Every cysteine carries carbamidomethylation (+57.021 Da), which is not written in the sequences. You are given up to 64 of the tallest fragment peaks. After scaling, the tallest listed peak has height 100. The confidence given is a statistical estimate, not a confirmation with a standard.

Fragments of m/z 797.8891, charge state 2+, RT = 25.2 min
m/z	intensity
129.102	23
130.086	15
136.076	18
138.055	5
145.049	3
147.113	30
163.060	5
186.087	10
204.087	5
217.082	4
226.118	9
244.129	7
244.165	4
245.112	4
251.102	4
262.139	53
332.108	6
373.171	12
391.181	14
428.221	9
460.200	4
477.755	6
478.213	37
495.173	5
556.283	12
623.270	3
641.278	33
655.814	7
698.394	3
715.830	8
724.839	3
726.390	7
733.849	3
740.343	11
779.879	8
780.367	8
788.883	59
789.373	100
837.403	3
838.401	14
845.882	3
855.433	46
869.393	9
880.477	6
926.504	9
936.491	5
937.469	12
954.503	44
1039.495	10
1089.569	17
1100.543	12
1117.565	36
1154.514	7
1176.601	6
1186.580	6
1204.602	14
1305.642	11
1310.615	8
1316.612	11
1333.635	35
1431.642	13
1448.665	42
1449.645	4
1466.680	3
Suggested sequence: QGVRDGIEVYSEDK [almost certain]
Formula: C67H107N19O26 | Monoisotopic mass: 1593.7635 Da | Error: +0.1 ppm | Intensity explained: 93% | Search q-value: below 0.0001 | From protein: D-isomer specific 2-hydroxyacid dehydrogenase NAD-binding domain-containing protein (SMACR_09303, A0A8S8ZUD4) | Residues: 207-220 | Taxon: Sordaria macrospora | Measured neutral mass: 1593.764 Da | Stretches of unproven order: G6-I7
Fragment matches:
129.102  y1-H2O+
130.086  y1-NH3+
136.076  Imm-Y
147.113  y1+
186.087  b2+
217.082  internal SE
244.129  y2-H2O+
245.112  y2-NH3+
251.102  internal YS
262.139  y2+
332.108  internal SED
373.171  y3-H2O+
391.181  y3+
428.221  b8++
460.200  y4-H2O+
477.755  b9++
478.213  y4+
495.173  internal YSED
556.283  b5+
623.270  y5-H2O+
641.278  y5+
655.814  y11++
698.394  a7+
715.830  b13-H2O++
724.839  b13++
726.390  b7+
733.849  y13++
740.343  y6+
788.883  precursor-H2O++
789.373  precursor-NH3++
838.401  b8-NH3+
855.433  b8+
869.393  y7+
926.504  a9+
936.491  b9-H2O+
937.469  b9-NH3+
954.503  b9+
1039.495  y9+
1089.569  a10+
1100.543  b10-NH3+
1117.565  b10+
1154.514  y10+
1176.601  a11+
1186.580  b11-H2O+
1204.602  b11+
1305.642  a12+
1310.615  y11+
1316.612  b12-NH3+
1333.635  b12+
1431.642  b13-NH3+
1448.665  b13+

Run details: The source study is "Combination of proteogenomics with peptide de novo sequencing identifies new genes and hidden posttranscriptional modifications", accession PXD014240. Sample: Sordaria macrospora. The sample: strain: R19027 (wild type); genotype: wild type; genome: PRJNA391581; material: mycelium; time: 7 days; medium: BMM liquid medium; method: trypsin digestion, pH 8. The proteins were cleaved with trypsin.